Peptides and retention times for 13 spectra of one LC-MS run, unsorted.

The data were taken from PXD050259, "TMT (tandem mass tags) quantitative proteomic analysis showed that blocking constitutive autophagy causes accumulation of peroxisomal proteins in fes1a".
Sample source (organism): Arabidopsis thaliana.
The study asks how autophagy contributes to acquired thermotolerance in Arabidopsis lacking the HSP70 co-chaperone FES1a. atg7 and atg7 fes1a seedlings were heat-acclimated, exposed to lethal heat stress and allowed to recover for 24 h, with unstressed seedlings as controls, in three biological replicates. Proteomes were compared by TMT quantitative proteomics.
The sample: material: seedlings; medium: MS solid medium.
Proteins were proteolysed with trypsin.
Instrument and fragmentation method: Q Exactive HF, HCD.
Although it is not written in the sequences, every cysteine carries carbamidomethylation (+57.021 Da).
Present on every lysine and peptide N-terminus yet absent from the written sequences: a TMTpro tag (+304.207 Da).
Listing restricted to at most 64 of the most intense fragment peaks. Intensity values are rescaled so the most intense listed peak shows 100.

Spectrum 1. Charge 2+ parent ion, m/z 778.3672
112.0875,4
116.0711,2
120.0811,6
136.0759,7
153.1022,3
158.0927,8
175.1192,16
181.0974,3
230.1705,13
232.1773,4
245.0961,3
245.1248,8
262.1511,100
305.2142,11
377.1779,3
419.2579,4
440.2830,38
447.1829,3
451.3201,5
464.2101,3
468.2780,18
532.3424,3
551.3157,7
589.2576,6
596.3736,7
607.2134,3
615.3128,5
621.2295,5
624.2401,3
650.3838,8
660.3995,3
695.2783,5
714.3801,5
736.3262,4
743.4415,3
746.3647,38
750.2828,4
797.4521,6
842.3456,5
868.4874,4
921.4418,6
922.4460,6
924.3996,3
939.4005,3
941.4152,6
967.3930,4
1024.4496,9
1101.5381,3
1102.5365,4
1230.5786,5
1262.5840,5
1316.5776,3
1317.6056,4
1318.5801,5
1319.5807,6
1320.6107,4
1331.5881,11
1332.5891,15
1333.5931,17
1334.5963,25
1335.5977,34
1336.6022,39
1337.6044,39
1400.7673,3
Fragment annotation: 175.12 [y1+ +R] | 262.15 [y2+ +S] | 377.18 [y3+ +D] | 464.21 [y4+ +S] | 624.24 [y5+ +C] | 695.28 [y6+ +A] | 842.35 [y7+ +F] | 941.42 [y8+ +V] | 468.28 [b1+ +Y] | 615.31 [b2+ +M[Oxidation]] | 714.38 [b3+ +V] | 158.09 [y1-NH3+] | 245.12 [y2-NH3+] | 447.18 [y4-NH3+] | 607.21 [y5-NH3+] | 1024.45 [y9-CH4SO+] | 551.32 [b2-CH4SO+] | 650.38 [b3-CH4SO+] | 797.45 [b4-CH4SO+] | 868.49 [b5-CH4SO+] | 1230.58 [b8-CH4SO+] | 1317.61 [b9-CH4SO+] | 440.28 [a1+] | 746.36 [prec-CH4SO++] | 112.09 [imm(R-NH3)] | 120.08 [imm(F)] | 136.08 [imm(Y)] | 305.21 [cleaved tag]
Sequence: YM[Oxidation]VFACSDSR (99%)
Recorded at 48.6 min

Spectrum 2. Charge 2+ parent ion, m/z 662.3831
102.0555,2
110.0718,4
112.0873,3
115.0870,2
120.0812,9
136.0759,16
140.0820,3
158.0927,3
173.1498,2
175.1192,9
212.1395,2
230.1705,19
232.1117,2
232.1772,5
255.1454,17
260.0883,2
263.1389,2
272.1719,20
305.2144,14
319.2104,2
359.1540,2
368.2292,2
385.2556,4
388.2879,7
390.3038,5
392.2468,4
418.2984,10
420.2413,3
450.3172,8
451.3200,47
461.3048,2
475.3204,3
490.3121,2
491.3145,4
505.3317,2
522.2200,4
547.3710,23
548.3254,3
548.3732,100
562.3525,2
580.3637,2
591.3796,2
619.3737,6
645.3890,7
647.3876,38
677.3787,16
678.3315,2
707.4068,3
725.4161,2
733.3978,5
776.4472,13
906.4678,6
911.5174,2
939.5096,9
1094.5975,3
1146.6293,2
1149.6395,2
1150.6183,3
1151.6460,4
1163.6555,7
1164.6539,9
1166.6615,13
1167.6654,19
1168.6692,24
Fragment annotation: 175.12 [y1+ +R] | 272.17 [y2+ +P] | 385.26 [y3+ +I] | 647.39 [y5+ +VY] | 906.47 [y8+ +SGD] | 418.30 [b1+ +I] | 505.33 [b2+ +S] | 562.35 [b3+ +G] | 677.38 [b4+ +D] | 776.45 [b5+ +V] | 939.51 [b6+ +Y] | 1149.64 [b8+ +IP] | 158.09 [y1-NH3+] | 255.15 [y2-NH3+] | 368.23 [y3-NH3+] | 390.30 [a1+] | 911.52 [a6+] | 260.09 [int(SGD)] | 359.15 [int(SGDV)] | 112.09 [imm(R-NH3)] | 136.08 [imm(Y)] | 305.21 [cleaved tag]
Sequence: ISGDVYIPR (99%)
Recorded at 57.6 min

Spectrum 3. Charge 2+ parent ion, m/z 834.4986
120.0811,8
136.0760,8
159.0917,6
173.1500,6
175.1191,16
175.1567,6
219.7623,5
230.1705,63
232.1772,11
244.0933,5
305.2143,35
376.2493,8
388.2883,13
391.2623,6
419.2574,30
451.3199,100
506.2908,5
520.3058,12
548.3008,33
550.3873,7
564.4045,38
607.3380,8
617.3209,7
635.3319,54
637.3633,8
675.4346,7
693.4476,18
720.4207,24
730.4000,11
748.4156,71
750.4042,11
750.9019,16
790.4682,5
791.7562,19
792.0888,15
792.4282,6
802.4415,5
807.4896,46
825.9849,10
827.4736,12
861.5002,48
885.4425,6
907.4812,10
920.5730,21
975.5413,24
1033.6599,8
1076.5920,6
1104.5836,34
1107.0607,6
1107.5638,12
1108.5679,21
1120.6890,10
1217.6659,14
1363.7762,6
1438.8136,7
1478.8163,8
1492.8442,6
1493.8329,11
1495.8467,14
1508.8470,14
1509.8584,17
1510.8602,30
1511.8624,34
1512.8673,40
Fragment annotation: 451.32 [y1+ +K] | 564.40 [y2+ +L] | 693.45 [y3+ +E] | 807.49 [y4+ +N] | 920.57 [y5+ +I] | 1033.66 [y6+ +L] | 1120.69 [y7+ +S] | 419.26 [b1+ +N] | 548.30 [b2+ +E] | 635.33 [b3+ +S] | 748.42 [b4+ +L] | 861.50 [b5+ +I] | 975.54 [b6+ +N] | 1104.58 [b7+ +E] | 1217.67 [b8+ +L] | 675.43 [y3-H2O+] | 790.47 [y4-NH3+] | 617.32 [b3-H2O+] | 730.40 [b4-H2O+] | 391.26 [a1+] | 520.31 [a2+] | 607.34 [a3+] | 720.42 [a4+] | 1076.59 [a7+] | 825.98 [prec-NH3++] | 244.09 [int(NE)] | 305.21 [cleaved tag]
Sequence: NESLINELK (99%)
Recorded at 68.1 min

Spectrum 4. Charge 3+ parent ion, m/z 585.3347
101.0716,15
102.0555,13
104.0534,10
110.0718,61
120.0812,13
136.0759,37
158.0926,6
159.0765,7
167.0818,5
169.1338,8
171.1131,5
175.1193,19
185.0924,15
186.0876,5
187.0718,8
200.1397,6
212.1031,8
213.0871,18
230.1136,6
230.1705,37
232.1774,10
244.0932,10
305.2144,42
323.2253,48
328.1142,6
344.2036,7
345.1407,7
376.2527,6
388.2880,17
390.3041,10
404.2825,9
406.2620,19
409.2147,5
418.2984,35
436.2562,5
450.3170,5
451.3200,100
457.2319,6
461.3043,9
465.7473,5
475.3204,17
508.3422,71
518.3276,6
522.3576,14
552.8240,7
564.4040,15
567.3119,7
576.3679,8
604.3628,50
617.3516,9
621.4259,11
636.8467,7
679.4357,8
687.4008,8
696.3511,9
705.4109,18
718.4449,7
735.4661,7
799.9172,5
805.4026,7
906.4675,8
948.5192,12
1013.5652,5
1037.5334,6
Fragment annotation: 451.32 [y1+ +K] | 508.34 [y2+ +G] | 621.43 [y3+ +L] | 735.47 [y4+ +N] | 418.30 [b1+ +I] | 475.32 [b2+ +G] | 604.36 [b3+ +E] | 705.41 [b4+ +T] | 718.44 [y4-NH3+] | 567.31 [y8-NH3++] | 687.40 [b4-H2O+] | 390.30 [a1+] | 576.37 [a3+] | 345.14 [int(TQD)] | 101.07 [imm(Q)] | 102.06 [imm(E)] | 305.21 [cleaved tag]
Sequence: IGETQDANLGK (99%)
Recorded at 46.6 min

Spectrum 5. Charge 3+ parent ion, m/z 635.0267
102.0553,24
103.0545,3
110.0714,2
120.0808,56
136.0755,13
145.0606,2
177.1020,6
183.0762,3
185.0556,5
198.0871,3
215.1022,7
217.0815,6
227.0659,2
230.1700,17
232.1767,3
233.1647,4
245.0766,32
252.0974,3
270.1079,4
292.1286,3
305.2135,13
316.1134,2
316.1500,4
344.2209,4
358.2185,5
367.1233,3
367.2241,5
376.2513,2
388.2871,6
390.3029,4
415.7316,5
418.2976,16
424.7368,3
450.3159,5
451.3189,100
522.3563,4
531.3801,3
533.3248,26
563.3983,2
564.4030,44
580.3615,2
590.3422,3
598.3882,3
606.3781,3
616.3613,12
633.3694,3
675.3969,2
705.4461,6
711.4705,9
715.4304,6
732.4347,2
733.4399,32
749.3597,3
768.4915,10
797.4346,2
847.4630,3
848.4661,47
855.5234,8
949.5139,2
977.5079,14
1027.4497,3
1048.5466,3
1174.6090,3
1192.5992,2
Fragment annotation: 451.32 [y1+ +K] | 564.40 [y2+ +L] | 711.47 [y3+ +F] | 768.49 [y4+ +G] | 855.52 [y5+ +S] | 418.30 [b1+ +L] | 533.32 [b2+ +D] | 733.44 [b4+ +TV] | 848.47 [b5+ +D] | 977.51 [b6+ +E] | 1048.55 [b7+ +A] | 1192.60 [b9+ +SG] | 616.36 [b3-H2O+] | 715.43 [b4-H2O+] | 390.30 [a1+] | 606.38 [a3+] | 705.45 [a4+] | 949.51 [a6+] | 145.06 [int(SG)] | 215.10 [int(VD)] | 217.08 [int(DT)] | 227.07 [int(DE-H2O)] | 245.08 [int(DE)] | 292.13 [int(SGF)] | 316.11 [int(DEA)] | 316.15 [int(DTV)] | 102.06 [imm(E)] | 120.08 [imm(F)] | 305.21 [cleaved tag]
Sequence: LDTVDEASGFLK (99%)
Recorded at 75.3 min

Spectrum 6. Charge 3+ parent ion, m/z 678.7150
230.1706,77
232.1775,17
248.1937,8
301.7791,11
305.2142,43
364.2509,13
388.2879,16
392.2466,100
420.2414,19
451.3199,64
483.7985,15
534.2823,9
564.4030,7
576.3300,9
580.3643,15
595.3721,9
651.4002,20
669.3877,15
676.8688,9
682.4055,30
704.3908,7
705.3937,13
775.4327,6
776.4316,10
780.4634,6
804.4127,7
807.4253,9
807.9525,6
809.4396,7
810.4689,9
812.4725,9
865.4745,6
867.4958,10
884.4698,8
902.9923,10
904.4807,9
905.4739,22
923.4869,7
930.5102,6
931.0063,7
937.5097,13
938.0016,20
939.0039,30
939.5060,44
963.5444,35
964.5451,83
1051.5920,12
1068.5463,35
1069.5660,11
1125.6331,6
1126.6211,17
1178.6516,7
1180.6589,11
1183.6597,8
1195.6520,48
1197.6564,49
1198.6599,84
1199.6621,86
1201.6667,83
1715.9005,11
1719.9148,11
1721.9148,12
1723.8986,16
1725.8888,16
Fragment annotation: 451.32 [y1+ +K] | 595.37 [y3+ +GS] | 682.41 [y4+ +S] | 884.47 [y6+ +SD] | 1068.55 [y8+ +PS] | 807.95 [y10++ +NK] | 420.24 [b1+ +D] | 534.28 [b2+ +N] | 483.80 [b3++ +K] | 676.87 [b7++] | 392.25 [a1+] | 305.21 [cleaved tag]
Sequence: DNKPSSDSGSK (99%)
Recorded at 21.5 min

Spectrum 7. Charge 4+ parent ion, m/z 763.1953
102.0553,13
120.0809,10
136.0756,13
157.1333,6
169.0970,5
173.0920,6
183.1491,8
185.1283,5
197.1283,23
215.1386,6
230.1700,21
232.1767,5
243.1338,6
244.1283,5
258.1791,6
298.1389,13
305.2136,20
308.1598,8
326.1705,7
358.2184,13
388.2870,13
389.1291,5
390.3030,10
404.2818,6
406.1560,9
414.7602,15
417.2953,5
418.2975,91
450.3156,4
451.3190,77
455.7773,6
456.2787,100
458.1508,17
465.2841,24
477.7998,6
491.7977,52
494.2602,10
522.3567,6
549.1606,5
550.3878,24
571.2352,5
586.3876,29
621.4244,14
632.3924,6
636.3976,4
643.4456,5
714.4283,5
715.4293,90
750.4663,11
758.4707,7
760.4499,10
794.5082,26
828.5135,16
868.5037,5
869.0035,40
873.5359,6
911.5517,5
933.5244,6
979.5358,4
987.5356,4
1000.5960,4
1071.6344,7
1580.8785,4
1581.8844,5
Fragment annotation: 451.32 [y1+ +K] | 550.39 [y2+ +V] | 621.42 [y3+ +A] | 750.47 [y4+ +E] | 979.54 [y6+ +ND] | 869.00 [y10++] | 933.52 [y11++ +E] | 418.30 [b1+ +I] | 586.39 [b3+ +PA] | 715.43 [b4+ +E] | 828.51 [b5+ +L] | 1000.60 [b7+ +TA] | 1071.63 [b8+ +A] | 911.55 [b6-H2O+] | 390.30 [a1+] | 157.13 [int(AL-CO)] | 169.10 [int(PA)] | 173.09 [int(TA)] | 185.13 [int(AL)] | 197.13 [int(LT-H2O)] | 215.14 [int(LT)] | 243.13 [int(EL)] | 244.13 [int(TAA)] | 298.14 [int(PAE)] | 643.45 [int(PIK)] | 758.47 [int(PIKD)] | 987.54 [int(PIKDND)] | 102.06 [imm(E)] | 305.21 [cleaved tag]
Sequence: IPAELTAALEPIKDNDEAVK (99%)
Recorded at 77.2 min

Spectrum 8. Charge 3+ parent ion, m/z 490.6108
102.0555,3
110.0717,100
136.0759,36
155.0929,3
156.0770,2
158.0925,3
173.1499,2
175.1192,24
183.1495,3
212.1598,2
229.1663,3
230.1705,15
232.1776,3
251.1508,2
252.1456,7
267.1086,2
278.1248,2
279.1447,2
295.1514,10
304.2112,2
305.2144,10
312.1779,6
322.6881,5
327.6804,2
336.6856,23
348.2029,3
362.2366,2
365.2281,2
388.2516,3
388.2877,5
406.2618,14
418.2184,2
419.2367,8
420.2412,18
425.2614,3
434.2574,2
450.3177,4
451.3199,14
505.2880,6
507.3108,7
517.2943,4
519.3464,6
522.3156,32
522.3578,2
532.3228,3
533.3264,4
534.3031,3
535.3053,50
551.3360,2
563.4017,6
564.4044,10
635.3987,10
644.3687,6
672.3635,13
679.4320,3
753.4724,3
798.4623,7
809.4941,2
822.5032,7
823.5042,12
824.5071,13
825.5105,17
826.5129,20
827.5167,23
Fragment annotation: 175.12 [y1+ +R] | 312.18 [y2+ +H] | 425.26 [y3+ +I] | 522.32 [y4+ +P] | 635.40 [y5+ +L] | 798.46 [y6+ +Y] | 406.26 [b1+ +T] | 535.31 [b2+ +E] | 672.36 [b3+ +H] | 336.69 [b3++] | 418.22 [b4++ +Y] | 158.09 [y1-NH3+] | 295.15 [y2-NH3+] | 505.29 [y4-NH3+] | 517.29 [b2-H2O+] | 327.68 [b3-H2O++] | 507.31 [a2+] | 644.37 [a3+] | 251.15 [int(IH)] | 267.11 [int(EH)] | 348.20 [int(PIH)] | 102.06 [imm(E)] | 110.07 [imm(H)] | 136.08 [imm(Y)] | 305.21 [cleaved tag]
Sequence: TEHYLPIHR (99%)
Recorded at 30.7 min

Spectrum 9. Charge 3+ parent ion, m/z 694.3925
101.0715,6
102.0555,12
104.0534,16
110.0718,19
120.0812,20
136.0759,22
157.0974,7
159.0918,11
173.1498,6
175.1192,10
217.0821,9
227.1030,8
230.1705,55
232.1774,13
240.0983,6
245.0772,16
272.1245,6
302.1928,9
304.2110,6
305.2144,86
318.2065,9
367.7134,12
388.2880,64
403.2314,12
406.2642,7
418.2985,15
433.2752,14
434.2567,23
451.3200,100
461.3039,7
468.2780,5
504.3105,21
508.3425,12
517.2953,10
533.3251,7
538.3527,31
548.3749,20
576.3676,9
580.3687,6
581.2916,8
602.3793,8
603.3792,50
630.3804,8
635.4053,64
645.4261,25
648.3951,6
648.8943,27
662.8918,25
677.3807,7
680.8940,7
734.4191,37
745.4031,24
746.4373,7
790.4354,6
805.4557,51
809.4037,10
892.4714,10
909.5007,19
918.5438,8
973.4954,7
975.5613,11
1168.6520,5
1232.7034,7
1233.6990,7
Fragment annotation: 451.32 [y1+ +K] | 538.35 [y2+ +S] | 635.41 [y3+ +P] | 318.21 [y3++] | 433.28 [b1+ +Q] | 504.31 [b2+ +A] | 603.38 [b3+ +V] | 734.42 [b4+ +M] | 805.46 [b5+ +A] | 918.54 [b6+ +I] | 975.56 [b7+ +G] | 746.44 [y4-NH3+] | 272.12 [int(GVD)] | 101.07 [imm(Q)] | 102.06 [imm(E)] | 104.05 [imm(M)] | 305.21 [cleaved tag]
Sequence: QAVMAIGVDEQPSK (99%)
Recorded at 58.0 min

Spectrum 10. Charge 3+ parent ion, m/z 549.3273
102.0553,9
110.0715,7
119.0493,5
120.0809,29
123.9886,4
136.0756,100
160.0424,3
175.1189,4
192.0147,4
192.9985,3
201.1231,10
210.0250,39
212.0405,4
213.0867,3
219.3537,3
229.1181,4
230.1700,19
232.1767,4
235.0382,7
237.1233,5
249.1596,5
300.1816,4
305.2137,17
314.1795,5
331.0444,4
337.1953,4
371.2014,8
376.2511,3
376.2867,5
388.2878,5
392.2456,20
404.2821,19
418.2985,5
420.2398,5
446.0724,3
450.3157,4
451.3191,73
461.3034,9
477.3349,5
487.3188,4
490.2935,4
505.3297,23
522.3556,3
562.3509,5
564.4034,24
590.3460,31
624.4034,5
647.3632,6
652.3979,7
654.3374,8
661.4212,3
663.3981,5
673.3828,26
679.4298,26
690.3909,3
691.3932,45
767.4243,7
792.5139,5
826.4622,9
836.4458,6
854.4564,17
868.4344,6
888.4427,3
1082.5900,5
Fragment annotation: 451.32 [y1+ +K] | 564.40 [y2+ +L] | 679.43 [y3+ +D] | 792.51 [y4+ +L] | 404.28 [b1+ +V] | 461.30 [b2+ +G] | 590.35 [b3+ +E] | 691.39 [b4+ +T] | 854.46 [b5+ +Y] | 661.42 [y3-H2O+] | 673.38 [b4-H2O+] | 836.45 [b5-H2O+] | 376.29 [a1+] | 562.35 [a3+] | 663.40 [a4+] | 826.46 [a5+] | 201.12 [int(LD-CO)] | 229.12 [int(LD)] | 102.06 [imm(E)] | 136.08 [imm(Y)] | 305.21 [cleaved tag]
Sequence: VGETYLDLK (99%)
Recorded at 70.6 min

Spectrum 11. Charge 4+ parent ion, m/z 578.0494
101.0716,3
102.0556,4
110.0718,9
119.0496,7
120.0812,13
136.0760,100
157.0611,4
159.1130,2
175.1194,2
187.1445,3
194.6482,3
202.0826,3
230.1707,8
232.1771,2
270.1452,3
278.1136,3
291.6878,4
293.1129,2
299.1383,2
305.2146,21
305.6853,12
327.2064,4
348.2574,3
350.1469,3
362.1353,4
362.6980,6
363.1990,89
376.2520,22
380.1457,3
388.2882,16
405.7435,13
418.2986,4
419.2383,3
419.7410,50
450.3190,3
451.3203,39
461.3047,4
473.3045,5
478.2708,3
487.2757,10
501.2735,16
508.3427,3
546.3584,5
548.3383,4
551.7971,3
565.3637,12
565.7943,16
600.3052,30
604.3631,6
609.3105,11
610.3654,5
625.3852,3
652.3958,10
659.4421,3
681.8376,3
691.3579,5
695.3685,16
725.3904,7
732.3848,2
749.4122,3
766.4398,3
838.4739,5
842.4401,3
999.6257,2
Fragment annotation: 451.32 [y1+ +K] | 565.36 [y2+ +N] | 652.40 [y3+ +S] | 766.44 [y4+ +N] | 376.25 [b1+ +A] | 473.30 [b2+ +P] | 610.37 [b3+ +H] | 305.69 [b3++] | 725.39 [b4+ +D] | 363.20 [b4++] | 838.47 [b5+ +L] | 419.74 [b5++] | 501.27 [b6++ +Y] | 565.79 [b7++ +E] | 609.31 [b8++ +S] | 548.34 [y2-NH3+] | 749.41 [y4-NH3+] | 600.31 [b8-H2O++] | 681.84 [b9-H2O++] | 348.26 [a1+] | 202.08 [int(NS)] | 278.11 [int(YN)] | 293.11 [int(YE)] | 350.15 [int(PHD)] | 362.14 [int(YES-H2O)] | 380.15 [int(YES)] | 102.06 [imm(E)] | 110.07 [imm(H)] | 136.08 [imm(Y)] | 305.21 [cleaved tag]
Sequence: APHDLYESYYNSNK (99%)
Recorded at 51.9 min

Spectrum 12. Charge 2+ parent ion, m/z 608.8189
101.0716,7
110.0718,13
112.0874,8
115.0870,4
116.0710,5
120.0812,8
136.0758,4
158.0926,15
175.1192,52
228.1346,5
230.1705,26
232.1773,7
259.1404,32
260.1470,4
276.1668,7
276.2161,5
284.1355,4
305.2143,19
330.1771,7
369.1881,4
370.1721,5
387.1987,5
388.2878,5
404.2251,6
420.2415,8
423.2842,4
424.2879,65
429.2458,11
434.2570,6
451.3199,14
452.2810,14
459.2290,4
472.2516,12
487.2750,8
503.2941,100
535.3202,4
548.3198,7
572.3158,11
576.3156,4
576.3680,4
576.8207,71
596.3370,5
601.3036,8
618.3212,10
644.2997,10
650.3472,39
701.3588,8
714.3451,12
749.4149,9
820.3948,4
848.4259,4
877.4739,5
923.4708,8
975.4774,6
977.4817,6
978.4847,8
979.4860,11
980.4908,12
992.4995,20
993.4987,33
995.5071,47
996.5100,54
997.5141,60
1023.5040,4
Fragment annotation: 175.12 [y1+ +R] | 276.17 [y2+ +T] | 404.23 [y3+ +Q] | 503.29 [y4+ +V] | 618.32 [y5+ +D] | 452.28 [b1+ +F] | 714.35 [b3+ +M[Oxidation]D] | 158.09 [y1-NH3+] | 259.14 [y2-NH3+] | 387.20 [y3-NH3+] | 701.36 [y6-CH4SO+] | 535.32 [b2-CH4SO+] | 650.35 [b3-CH4SO+] | 749.41 [b4-CH4SO+] | 877.47 [b5-CH4SO+] | 923.47 [b5-H2O+] | 424.29 [a1+] | 576.82 [prec-CH4SO++] | 101.07 [imm(Q)] | 112.09 [imm(R-NH3)] | 120.08 [imm(F)] | 305.21 [cleaved tag]
Sequence: FM[Oxidation]DVQTR (99%)
Recorded at 33.9 min

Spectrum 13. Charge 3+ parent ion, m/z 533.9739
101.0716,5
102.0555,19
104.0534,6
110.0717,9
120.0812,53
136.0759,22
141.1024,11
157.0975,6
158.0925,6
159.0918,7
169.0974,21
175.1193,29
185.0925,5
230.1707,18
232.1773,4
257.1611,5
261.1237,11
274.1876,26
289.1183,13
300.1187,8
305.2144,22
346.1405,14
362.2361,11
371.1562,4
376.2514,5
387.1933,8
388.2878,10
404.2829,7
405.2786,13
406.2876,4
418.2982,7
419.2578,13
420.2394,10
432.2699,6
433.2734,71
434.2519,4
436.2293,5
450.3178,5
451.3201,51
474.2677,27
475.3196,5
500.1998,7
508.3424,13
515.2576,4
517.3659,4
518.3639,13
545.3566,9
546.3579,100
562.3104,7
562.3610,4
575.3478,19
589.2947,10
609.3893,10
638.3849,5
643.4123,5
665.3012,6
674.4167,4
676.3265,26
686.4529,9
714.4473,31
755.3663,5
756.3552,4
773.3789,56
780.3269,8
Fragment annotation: 175.12 [y1+ +R] | 274.19 [y2+ +V] | 474.27 [y4+ +AE] | 589.29 [y5+ +D] | 676.33 [y6+ +S] | 773.38 [y7+ +P] | 387.19 [y7++] | 362.24 [b1+ +G] | 433.27 [b2+ +A] | 546.36 [b3+ +I] | 643.41 [b4+ +P] | 714.45 [b5+ +A] | 158.09 [y1-NH3+] | 257.16 [y2-NH3+] | 755.37 [y7-H2O+] | 756.36 [y7-NH3+] | 405.28 [a2+] | 518.36 [a3+] | 686.45 [a5+] | 141.10 [int(PA-CO)] | 157.10 [int(PS-CO)] | 169.10 [int(PA)] | 185.09 [int(PS)] | 300.12 [int(PSD)] | 371.16 [int(PSDA)] | 500.20 [int(PSDAE)] | 102.06 [imm(E)] | 305.21 [cleaved tag]
Sequence: GAIPALPSDAEVR (99%)
Recorded at 57.8 min